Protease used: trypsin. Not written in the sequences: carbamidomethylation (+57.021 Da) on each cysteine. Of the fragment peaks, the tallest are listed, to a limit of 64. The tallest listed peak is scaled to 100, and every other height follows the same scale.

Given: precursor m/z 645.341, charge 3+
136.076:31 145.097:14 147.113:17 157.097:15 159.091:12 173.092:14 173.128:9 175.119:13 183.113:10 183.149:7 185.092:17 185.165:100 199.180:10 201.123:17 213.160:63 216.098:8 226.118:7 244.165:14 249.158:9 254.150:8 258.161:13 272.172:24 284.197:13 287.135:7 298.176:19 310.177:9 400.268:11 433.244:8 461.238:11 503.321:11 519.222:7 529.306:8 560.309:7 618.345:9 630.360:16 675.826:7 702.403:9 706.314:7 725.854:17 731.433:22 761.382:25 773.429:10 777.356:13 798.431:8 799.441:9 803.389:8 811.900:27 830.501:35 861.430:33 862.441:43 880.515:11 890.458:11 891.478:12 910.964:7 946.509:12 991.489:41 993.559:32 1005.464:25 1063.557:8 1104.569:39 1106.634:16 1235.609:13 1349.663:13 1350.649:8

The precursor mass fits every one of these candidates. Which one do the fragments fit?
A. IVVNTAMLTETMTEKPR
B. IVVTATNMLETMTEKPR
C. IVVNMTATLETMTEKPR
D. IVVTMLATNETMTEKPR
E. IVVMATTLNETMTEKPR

Choice B (IVVTATNMLETMTEKPR). b and y ions with a match: 11 for A, 16 for B, 12 for C, 12 for D and 11 for E.

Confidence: 99%
Matched peaks:
145.097	TA-CO internal
173.092	TA internal
173.128	VT-CO internal
175.119	y1
183.113	VT-H2O internal
185.165	a2
201.123	VT internal
213.160	b2
216.098	TN internal
272.172	y2
287.135	ATN internal
400.268	y3
529.306	y4
630.360	y5
725.854	y12^2
761.382	y13^2
803.389	y14-NH3^2
811.900	y14^2
861.430	y15^2
862.441	y7
910.964	y16^2
991.489	y8
1104.569	y9
1235.609	y10
1349.663	y11